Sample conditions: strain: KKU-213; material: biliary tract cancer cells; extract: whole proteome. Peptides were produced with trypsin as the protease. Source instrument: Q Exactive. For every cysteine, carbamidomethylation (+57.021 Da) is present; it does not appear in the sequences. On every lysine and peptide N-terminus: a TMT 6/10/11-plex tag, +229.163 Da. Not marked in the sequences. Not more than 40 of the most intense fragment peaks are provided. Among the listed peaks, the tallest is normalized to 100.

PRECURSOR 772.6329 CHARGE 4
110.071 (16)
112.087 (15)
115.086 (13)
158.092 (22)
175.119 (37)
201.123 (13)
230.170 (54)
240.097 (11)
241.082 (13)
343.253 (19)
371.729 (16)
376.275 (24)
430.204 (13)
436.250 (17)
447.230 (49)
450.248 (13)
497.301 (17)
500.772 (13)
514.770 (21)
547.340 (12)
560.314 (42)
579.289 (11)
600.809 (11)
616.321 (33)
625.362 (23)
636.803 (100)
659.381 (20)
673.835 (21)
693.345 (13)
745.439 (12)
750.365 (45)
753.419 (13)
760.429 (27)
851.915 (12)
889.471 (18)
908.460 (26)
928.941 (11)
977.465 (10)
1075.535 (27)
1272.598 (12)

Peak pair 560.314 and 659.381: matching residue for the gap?
They sit 99.067 apart, and that matches valine (V) (residue mass 99.068).

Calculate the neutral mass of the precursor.
The m/z less the proton mass (1.00728), all multiplied by 4, is 3086.502 Da.

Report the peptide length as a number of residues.
Residues: 25.

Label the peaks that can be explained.
175.12: y_1 | 447.23: y_5 | 560.31: y_6 | 659.38: y_7 | 760.43: y_8 | 889.47: y_9 | 1075.54: y_11 | 616.32: y_12++ | 673.84: y_13++ | 851.92: y_16++ | 908.46: y_17++ | 450.25: b_5++ | 514.77: b_6++ | 579.29: b_7++ | 1272.60: b_8 | 636.80: b_8++ | 693.35: b_9++ | 750.37: b_10++ | 928.94: b_13++ | 158.09: y_1-NH3 | 430.20: y_5-NH3 | 497.30: b_2-NH3 | 625.36: b_3-NH3 | 753.42: b_4-NH3 | 201.12: int TV | 112.09: immonium R-NH3 | 230.17: tag ion

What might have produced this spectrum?
RQQQEEEDLNLEDRGEETVLGGGTR
Match confidence: 99%

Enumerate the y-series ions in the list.
y1, y5, y6, y7, y8, y9, y11, y12, y13, y16 and y17.

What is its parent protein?
G patch domain-containing protein 4 (GPATCH4, Q5T3I0), residues 339 to 363.